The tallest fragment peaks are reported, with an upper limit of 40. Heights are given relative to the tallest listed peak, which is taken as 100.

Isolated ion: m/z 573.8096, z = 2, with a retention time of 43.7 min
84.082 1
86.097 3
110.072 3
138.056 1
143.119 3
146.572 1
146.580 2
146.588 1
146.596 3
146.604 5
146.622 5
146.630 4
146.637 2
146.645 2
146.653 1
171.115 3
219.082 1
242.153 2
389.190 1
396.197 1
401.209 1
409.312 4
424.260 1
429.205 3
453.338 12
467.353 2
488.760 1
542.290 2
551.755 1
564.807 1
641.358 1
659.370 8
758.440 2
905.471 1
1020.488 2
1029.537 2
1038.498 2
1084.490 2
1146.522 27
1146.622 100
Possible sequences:
- GLAM(+15.99)VPGHHIV (confidence 0.90)
Mods: oxidation on M4
Chemical formula: C51H83N15O13S
Calculated mass: 1145.6015 Da
Precursor error: +2.7 ppm
Explained intensity: 59%
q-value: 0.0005
Protein's organism: Homo sapiens
Observed mass: 1145.605 Da
Order taken from the database: G1-L2, P6-I10
Peaks accounted for: imm(L/I) 86.097, imm(H) 110.072, a2 143.119, b2 171.115, b3 242.153, b4 389.190, b5-CH4SO 424.260, y9^2+ 488.760, p-H2O^2+ 564.807, y6 659.370, y7 758.440, y8 905.471, b10 1029.537, p 1146.622

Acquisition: The sample is from Homo sapiens. The sample: run type: fraction series; strain: SK-N-MC expressing HLA-A*02:01; material: cells; health: Ewing sarcoma; treatment: untreated; extract: HLA class I peptides (bb7.2 immunoprecipitation); fraction: 10. Protease: none. Tandem mass spectra were obtained on Orbitrap Fusion.